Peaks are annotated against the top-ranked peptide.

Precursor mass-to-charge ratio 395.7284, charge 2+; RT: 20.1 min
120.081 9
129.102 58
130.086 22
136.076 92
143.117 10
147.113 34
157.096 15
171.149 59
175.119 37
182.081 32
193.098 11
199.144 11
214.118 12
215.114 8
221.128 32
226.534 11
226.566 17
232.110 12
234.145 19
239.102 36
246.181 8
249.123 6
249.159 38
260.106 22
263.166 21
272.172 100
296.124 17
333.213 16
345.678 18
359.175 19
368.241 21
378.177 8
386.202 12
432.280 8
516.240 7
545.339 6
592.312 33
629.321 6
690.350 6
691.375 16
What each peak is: 147.11: y1 +K, 234.15: y2 +S, 333.21: y3 +V, 432.28: y4 +V, 592.31: y5 +C[Carbamidomethyl], 691.38: y6 +V, 199.14: b2 +VV, 359.18: b3 +C[Carbamidomethyl], 129.10: y1-18, 130.09: y1-17, 171.15: a2
Peptide: VVC[Carbamidomethyl]VVSK - 99%
PTMs: carbamidomethylation on C3 | Chemical formula: C34H63N9O10S | Monoisotopic mass: 789.4419 Da | Precursor mass error: +0.5 ppm | Bond coverage: 6 of 6 | Protein: Succinyl-CoA synthetase, alpha subunit (Ferpe_0306, H9UAA4) | Location: 32-38 | Species: Fervidobacterium pennivorans | Observed mass: 789.442 Da | Cleavage: one end was not made by the enzyme | Residues whose order the peaks leave open: none

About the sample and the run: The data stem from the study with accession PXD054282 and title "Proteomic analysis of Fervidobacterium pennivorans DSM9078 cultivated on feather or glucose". Organism of origin: Fervidobacterium pennivorans DSM 9078. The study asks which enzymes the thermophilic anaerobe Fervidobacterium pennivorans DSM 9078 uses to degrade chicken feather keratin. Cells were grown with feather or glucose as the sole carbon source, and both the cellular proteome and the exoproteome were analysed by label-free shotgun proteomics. Experimental condition: strain: DSM 9078; genome: CP003260. Proteins were proteolysed with trypsin. The mass spectrometer used for acquisition was Orbitrap Exploris 480.